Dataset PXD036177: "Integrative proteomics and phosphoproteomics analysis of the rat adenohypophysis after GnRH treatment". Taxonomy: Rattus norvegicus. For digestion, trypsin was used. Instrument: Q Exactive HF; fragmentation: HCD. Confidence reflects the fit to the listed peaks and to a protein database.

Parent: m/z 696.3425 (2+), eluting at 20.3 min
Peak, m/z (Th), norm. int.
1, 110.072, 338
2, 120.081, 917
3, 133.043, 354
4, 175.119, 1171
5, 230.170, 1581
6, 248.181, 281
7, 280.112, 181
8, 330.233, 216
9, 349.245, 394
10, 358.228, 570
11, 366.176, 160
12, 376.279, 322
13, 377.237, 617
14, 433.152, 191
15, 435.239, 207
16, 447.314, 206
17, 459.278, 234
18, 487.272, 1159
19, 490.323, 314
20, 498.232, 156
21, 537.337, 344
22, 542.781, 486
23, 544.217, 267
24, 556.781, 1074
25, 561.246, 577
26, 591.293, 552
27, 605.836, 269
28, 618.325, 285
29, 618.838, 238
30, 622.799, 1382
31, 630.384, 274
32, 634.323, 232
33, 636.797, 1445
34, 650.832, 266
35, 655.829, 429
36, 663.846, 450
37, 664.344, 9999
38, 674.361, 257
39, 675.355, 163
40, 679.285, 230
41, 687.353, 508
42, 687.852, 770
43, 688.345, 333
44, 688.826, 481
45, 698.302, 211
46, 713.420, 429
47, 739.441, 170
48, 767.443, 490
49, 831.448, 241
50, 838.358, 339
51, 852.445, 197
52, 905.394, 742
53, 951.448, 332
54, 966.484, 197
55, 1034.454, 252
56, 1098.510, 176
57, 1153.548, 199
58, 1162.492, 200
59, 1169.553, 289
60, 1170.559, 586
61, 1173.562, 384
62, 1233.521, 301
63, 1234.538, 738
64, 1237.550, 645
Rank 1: [TMT6plex]-FLGM[Oxidation]HPC[Carbamidomethyl]ER
Confidence: very likely, 90%
Runners-up: none
Elemental formula: C57[13C]4H95N16[15N]O16S2
Calculated monoisotopic mass: 1390.6689 Da
Precursor mass error: +1.1 ppm
Observed mass: 1390.670 Da
Annotated peaks:
y1 175.119
y4 561.246
y5 698.302
b1 377.237
b2 490.323
b5 831.448
y4-NH3 544.217
y7-CH4SO 838.358
y8-CH4SO 951.448
b4-CH4SO 630.384
b5-CH4SO 767.443
a1 349.245
precursor-CH4SO²⁺ 664.344
imm(H) 110.072
imm(F) 120.081
imm(C(cam)) 133.043
tag ion 230.170